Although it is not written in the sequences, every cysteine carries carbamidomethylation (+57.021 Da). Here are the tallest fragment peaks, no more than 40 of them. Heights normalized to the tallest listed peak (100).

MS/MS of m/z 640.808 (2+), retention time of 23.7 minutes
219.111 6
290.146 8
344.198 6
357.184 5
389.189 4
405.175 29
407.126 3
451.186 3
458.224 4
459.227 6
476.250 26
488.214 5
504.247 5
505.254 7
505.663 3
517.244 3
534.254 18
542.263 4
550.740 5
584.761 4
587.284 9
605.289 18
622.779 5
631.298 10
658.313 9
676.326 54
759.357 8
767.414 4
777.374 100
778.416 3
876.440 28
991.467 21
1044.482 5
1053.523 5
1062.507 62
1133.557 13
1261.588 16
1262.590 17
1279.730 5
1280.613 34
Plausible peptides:
#1 FAADVTAAETER [confident]
Mods: none; Theoretical neutral mass: 1279.6044 Da; Matched intensity: 79%; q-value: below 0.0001; From protein: Methyl-accepting chemotaxis protein (CCNA_01727, A0A0H3C7A0); Residues: 128-139; Species: Caulobacter vibrioides; Residues the ladder does not order: E9-R12
Matched peaks:
219.111 6 b2
290.146 8 b3
344.198 6 unassigned
357.184 5 unassigned
389.189 4 y7^2+
405.175 29 b4
407.126 3 unassigned
451.186 3 unassigned
458.224 4 unassigned
459.227 6 unassigned
476.250 26 a5
488.214 5 unassigned
504.247 5 b5
505.254 7 unassigned
505.663 3 unassigned
517.244 3 unassigned
534.254 18 y4
542.263 4 unassigned
550.740 5 unassigned
584.761 4 unassigned
587.284 9 b6-H2O
605.289 18 b6
622.779 5 unassigned
631.298 10 unassigned
658.313 9 b7-H2O
676.326 54 b7
759.357 8 y7-H2O
767.414 4 unassigned
777.374 100 y7
778.416 3 unassigned
876.440 28 y8
991.467 21 y9
1044.482 5 y10-H2O
1053.523 5 unassigned
1062.507 62 y10
1133.557 13 y11
1261.588 16 unassigned
1262.590 17 unassigned
1279.730 5 unassigned
1280.613 34 precursor

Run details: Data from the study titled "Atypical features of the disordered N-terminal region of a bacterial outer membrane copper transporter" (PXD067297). The sample was taken from Caulobacter vibrioides NA1000. The sample: strain: NA1000; medium: PYE. Digestion: trypsin. For these measurements the instrument was timsTOF Pro.